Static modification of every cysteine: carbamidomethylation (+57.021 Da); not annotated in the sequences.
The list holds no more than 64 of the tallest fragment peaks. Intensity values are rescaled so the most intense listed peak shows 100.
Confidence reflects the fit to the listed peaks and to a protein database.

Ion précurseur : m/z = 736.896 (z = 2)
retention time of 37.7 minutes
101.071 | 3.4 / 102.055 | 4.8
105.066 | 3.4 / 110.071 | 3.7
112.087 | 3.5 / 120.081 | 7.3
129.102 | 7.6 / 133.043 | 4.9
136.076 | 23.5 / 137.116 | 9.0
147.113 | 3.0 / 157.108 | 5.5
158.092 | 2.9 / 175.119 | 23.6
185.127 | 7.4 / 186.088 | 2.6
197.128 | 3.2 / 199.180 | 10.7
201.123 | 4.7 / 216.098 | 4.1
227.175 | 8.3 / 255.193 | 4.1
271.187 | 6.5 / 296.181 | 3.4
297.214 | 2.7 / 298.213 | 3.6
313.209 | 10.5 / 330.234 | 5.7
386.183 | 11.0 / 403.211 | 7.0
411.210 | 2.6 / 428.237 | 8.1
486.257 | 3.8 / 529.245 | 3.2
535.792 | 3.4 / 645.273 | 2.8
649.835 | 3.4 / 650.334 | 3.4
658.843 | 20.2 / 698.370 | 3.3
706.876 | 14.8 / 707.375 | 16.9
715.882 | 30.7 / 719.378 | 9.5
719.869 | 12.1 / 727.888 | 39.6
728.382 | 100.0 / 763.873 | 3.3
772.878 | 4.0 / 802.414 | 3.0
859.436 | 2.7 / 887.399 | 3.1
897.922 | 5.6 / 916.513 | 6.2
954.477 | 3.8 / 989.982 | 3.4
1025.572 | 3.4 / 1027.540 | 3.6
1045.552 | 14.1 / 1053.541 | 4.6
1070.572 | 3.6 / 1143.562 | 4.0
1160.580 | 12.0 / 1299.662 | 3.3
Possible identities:
1) RRDEMLGLVPMR 0.99
Modifications: none; Molecular formula: C61H109N21O17S2; Calculated mass: 1471.7752 Da; Bond coverage: 7 of 11; Protein match: DNA repair protein RAD50 (RAD50, Q92878); Protein positions: 725-736
Peak assignments:
- Imm-E, 102.055
- Imm-R-NH3, 112.087
- y(1)-H2O, 157.108
- y(1)-NH3, 158.092
- y(1), 175.119
- internal VP, 197.128
- b(2)-NH3, 296.181
- b(2), 313.209
- y(3)-NH3, 386.183
- y(3), 403.211
- b(3)-NH3, 411.210
- b(3), 428.237
- b(8)(2+), 486.257
- b(9)(2+), 535.792
- b(11)(2+), 649.835
- y(11)-NH3(2+), 650.334
- y(11)(2+), 658.843
- p-H2O(2+), 727.888
- p-NH3(2+), 728.382
- y(8), 916.513
- b(8)-NH3, 954.477
- y(9)-H2O, 1027.540
- y(9), 1045.552
- b(9)-NH3, 1053.541
- b(9), 1070.572
- y(10)-NH3, 1143.562
- y(10), 1160.580
- y(11)-NH3, 1299.662

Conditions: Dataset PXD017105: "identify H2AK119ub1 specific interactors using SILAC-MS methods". Sample from Homo sapiens. The sample: strain: HEK293T; material: nuclear extract pull-down; extract: mononucleosome pull-down, in-gel digest; bait: H2AK119ub1 mononucleosome and unmodified H2A mononucleosome mixed. Digestion was done with trypsin. MS instrument: Q Exactive | fragmentation: HCD.